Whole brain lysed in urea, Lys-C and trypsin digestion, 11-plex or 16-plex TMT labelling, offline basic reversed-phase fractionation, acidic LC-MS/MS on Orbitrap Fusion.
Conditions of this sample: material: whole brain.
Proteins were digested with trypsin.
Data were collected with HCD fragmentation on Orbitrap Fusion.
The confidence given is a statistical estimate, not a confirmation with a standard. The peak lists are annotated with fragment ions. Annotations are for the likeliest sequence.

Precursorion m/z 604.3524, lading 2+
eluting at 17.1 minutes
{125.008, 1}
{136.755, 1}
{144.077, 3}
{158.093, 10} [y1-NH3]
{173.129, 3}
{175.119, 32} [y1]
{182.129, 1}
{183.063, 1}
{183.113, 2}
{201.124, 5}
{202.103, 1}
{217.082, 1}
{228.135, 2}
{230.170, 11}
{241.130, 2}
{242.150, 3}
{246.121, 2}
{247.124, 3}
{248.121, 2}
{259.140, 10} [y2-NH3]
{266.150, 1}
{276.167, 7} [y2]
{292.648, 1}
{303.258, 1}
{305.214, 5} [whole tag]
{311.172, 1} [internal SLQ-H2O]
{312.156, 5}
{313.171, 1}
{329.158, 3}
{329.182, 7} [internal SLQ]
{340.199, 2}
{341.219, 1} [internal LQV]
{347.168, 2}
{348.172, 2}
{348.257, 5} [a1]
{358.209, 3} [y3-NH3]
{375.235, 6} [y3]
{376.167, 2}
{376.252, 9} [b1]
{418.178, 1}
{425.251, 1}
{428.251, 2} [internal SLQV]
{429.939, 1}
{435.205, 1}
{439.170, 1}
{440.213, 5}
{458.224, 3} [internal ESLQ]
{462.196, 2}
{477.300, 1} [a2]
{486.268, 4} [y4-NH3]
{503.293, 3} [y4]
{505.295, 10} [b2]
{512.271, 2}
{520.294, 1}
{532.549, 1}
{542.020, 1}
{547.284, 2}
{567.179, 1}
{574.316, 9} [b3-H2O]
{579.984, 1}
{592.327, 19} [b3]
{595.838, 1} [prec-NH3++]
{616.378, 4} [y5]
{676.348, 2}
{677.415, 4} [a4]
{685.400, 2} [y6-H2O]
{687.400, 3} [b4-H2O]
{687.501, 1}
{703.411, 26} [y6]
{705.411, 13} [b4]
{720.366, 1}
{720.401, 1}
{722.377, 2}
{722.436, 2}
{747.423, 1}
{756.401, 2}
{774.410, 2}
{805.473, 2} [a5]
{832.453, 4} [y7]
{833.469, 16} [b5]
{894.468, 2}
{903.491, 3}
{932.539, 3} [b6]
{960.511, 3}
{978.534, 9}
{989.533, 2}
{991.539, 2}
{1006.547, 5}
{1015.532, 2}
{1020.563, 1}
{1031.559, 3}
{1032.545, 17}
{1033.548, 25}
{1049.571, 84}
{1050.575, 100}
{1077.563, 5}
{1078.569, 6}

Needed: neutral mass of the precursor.
(m/z − 1.00728) × 2 = 1206.690 Da.

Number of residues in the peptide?
8 residues in total.

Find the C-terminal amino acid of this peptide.
Arginine, R.

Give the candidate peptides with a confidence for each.
#1 [+304.2071]-AESLQVTR (high, 99%)